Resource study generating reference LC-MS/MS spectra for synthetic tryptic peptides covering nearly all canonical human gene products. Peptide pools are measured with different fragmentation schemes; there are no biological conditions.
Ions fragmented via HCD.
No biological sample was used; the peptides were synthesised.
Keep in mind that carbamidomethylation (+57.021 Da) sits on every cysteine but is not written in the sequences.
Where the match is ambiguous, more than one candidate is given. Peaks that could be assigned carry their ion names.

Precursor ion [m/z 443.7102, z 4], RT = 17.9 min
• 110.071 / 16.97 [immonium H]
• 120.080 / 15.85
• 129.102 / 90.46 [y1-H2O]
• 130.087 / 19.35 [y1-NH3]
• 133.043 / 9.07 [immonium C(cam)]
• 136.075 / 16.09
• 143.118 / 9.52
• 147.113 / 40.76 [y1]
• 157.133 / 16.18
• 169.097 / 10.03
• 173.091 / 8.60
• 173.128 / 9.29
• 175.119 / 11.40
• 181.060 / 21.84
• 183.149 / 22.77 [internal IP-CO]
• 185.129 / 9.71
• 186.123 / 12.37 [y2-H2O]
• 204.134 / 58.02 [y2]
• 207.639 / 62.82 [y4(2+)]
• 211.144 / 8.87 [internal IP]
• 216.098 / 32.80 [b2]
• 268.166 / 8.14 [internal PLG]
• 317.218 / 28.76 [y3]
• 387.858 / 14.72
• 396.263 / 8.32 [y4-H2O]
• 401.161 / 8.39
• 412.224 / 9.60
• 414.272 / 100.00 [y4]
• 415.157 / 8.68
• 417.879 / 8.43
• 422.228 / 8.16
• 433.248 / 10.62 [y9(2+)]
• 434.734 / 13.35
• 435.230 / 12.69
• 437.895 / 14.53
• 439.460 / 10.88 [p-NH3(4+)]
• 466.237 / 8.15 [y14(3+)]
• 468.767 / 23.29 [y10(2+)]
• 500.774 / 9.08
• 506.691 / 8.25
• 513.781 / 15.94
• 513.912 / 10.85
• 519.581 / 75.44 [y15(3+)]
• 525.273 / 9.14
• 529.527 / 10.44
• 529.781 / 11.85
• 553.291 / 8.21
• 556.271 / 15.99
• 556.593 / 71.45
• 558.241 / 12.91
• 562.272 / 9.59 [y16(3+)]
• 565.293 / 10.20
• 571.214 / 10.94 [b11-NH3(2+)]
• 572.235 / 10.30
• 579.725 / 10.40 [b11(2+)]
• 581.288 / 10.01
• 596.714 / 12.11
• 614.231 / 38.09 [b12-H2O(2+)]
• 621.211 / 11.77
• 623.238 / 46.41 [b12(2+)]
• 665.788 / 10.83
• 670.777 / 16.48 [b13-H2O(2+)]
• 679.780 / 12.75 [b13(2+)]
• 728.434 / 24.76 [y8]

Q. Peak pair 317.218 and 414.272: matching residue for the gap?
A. Spacing 97.054 -> proline (P), residue mass 97.053.

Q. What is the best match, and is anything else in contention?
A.
1. SQCGCKDAHGGSIPLGK (secure, 99%)